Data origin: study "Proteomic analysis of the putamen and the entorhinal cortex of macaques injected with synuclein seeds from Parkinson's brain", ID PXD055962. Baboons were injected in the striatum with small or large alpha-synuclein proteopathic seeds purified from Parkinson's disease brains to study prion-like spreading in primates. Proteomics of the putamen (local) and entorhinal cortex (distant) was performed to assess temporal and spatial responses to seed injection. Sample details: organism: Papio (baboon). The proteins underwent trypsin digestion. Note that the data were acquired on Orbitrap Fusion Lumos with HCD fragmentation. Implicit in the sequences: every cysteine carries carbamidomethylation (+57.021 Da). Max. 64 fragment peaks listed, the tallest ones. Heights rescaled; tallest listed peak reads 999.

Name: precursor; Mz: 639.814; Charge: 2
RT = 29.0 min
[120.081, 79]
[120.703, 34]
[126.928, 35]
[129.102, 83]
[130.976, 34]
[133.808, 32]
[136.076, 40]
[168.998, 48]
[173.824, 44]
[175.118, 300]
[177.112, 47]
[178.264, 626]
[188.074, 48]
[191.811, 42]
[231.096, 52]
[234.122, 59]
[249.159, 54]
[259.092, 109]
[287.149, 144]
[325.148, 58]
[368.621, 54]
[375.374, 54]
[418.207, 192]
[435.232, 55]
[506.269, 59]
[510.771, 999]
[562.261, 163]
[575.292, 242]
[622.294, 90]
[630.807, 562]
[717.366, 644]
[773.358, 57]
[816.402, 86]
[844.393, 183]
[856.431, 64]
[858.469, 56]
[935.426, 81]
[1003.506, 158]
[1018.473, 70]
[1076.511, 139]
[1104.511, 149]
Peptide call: EEFRPNAPYR [99%]
Modified residues: none | Matched intensity: 70% | Bond coverage: 6 of 9 | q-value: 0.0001 | From protein: 4-aminobutyrate aminotransferase, mitochondrial (ABAT, A0A2I3N2G8)
Peak assignments:
* 175.118 = y1
* 435.232 = y3
* 506.269 = y4
* 717.366 = y6
* 510.771 = y8²⁺
* 575.292 = y9²⁺
* 259.092 = b2
* 562.261 = b4
* 773.358 = b6
* 844.393 = b7
* 1104.511 = b9
* 418.207 = y3-NH3
* 1003.506 = y8-NH3
* 231.096 = a2
* 816.402 = a7
* 1076.511 = a9
* 630.807 = parent-H2O²⁺
* 120.081 = imm. F
* 136.076 = imm. Y